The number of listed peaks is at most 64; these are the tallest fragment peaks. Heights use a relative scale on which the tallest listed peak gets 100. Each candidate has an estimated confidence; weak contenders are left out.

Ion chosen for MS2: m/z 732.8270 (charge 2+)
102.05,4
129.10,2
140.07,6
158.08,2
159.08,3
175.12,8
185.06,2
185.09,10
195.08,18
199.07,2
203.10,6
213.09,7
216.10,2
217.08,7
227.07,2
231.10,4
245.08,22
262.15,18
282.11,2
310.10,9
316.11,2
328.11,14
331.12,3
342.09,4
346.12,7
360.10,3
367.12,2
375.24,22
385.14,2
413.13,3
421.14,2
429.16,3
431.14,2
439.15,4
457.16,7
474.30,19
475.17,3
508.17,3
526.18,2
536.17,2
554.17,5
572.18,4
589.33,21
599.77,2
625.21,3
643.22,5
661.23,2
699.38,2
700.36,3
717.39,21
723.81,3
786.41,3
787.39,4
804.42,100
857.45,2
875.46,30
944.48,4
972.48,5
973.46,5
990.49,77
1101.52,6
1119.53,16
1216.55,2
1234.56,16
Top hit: ETDEN[+0.9840]ASQDVLSR
Confidence: almost certain
Close rivals: none in contention
Formula: C57H93N17O28 | Precursor error: +1.3 ppm | Cleavages seen: 11 of 12
Peak assignments: 175.12 (y1), 262.15 (y2), 375.24 (y3), 474.30 (y4), 589.33 (y5), 717.39 (y6), 804.42 (y7), 875.46 (y8), 990.49 (y9), 1119.53 (y10), 1234.56 (y11), 231.10 (b2), 346.12 (b3), 475.17 (b4), 661.23 (b6), 699.38 (y6-H2O), 700.36 (y6-NH3), 786.41 (y7-H2O), 787.39 (y7-NH3), 857.45 (y8-H2O), 972.48 (y9-H2O), 973.46 (y9-NH3), 1101.52 (y10-H2O), 1216.55 (y11-H2O), 213.09 (b2-H2O), 328.11 (b3-H2O), 457.16 (b4-H2O), 572.18 (b5-H2O), 643.22 (b6-H2O), 102.05 (a1), 203.10 (a2), 159.08 (int AS), 199.07 (int TD-H2O), 216.10 (int SQ), 217.08 (int TD), 227.07 (int DE-H2O), 245.08 (int DE), 316.11 (int EN[+0.9840]A), 331.12 (int SQD), 342.09 (int DEN[+0.9840]-H2O), 360.10 (int DEN[+0.9840]), 431.14 (int DEN[+0.9840]A)

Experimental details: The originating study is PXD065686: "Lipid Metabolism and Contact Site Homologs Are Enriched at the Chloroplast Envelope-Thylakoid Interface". Source species: Lathyrus oleraceus. Conditions of this sample: material: chloroplast membrane fraction; extract: sucrose gradient membrane fraction, in-gel tryptic digest. The peptides come from proteins digested with trypsin. Run on Orbitrap Eclipse.